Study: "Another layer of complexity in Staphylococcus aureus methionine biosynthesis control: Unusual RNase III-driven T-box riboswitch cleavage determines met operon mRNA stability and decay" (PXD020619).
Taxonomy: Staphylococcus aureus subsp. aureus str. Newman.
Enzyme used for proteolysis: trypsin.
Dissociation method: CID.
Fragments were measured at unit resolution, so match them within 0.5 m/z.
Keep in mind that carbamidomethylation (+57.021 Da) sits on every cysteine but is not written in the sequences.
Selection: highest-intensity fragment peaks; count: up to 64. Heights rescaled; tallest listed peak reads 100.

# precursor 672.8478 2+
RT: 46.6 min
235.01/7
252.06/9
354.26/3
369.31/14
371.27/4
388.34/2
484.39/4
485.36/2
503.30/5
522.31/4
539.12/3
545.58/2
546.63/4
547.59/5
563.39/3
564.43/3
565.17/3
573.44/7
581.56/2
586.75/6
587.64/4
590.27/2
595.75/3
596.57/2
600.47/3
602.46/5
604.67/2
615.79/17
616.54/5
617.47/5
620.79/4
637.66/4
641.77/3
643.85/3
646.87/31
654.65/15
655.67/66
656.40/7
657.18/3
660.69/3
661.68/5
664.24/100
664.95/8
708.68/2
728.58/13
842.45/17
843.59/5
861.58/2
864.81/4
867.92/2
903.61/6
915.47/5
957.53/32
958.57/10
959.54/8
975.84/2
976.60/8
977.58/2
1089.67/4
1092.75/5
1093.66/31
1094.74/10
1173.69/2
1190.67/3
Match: NHK[Label:13C(6)15N(2)]DNPFDLTK[Label:13C(6)15N(2)] (0.99)
Monoisotopic mass: 1343.6805 Da | Error: +0.4 ppm | Explained intensity: 52% | Cleavages seen: 9 of 10 | Stretches of unproven order: P6-F7
Marked peaks: parent-H2O^2 664.24; y8 957.53; y9 1093.66; y10^2 615.79; y7 842.45; y3 369.31; y6 728.58; y9+i 1094.74; b2 252.06; b8 976.60; b2-NH3 235.01; b5 617.47; b4 503.30; b9 1089.67; y4 484.39; b3-NH3 371.27; b10 1190.67; b8+i 977.58; b7 861.58; b10-NH3 1173.69; b3 388.34